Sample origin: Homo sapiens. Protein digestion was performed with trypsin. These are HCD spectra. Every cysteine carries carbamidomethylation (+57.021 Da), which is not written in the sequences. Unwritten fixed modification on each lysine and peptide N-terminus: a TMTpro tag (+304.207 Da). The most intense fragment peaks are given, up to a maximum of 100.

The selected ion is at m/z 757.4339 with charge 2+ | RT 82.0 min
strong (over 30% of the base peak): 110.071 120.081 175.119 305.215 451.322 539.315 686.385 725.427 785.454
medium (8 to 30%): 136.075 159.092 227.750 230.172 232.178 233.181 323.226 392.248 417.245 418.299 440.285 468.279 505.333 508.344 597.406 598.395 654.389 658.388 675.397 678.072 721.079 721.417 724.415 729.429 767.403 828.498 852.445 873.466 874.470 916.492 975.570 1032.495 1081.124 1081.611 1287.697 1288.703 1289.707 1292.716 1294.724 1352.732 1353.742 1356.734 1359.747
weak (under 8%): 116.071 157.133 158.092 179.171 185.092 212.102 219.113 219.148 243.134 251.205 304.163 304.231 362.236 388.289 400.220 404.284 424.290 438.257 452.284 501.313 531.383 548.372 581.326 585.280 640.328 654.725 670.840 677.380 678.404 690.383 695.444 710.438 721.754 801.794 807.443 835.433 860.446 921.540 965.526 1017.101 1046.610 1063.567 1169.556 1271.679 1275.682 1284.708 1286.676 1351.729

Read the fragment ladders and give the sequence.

With a charge of 2+, the precursor at m/z 757.4339 amounts to 1512.853 Da as a neutral molecule.

y series from the C-terminal end, starting value H2O + H+ (19.018):
y1 451.322: +432.304 = K(+304.21)
y2 598.395: +147.073 = F
y3 729.429: +131.034 = M
y4 828.498: +99.069 = V
y5 975.570: +147.072 = F
y6 1046.610: +71.040 = A
Delta mass, final y ion to intact peptide (MH+): 467.25 = Y with the terminal +304.21

b series, read from the N-terminus, beginning at a proton (1.007):
b1 468.279: +467.272 = Y with the terminal +304.21
b2 539.315: +71.036 = A
b3 686.385: +147.070 = F
b4 785.454: +99.069 = V
b5 916.492: +131.038 = M
b6 1063.567: +147.075 = F
Going from the last b ion to the whole peptide (MH+ minus water): 432.28 = K(+304.21)

YAFVMFK is the matched peptide, and its calculated mass is 1512.866 Da.

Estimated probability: 0.90
Ions assigned: 120.08 imm(F), 451.32 y1, 686.39 b3, 785.45 b4, 305.22 cleaved tag, 539.32 b2, 729.43 y3, 468.28 b1, 598.40 y2, 136.08 imm(Y), 658.39 a3, 916.49 b5, 440.29 a1, 828.50 y4, 975.57 y5, 1046.61 y6, 1063.57 b6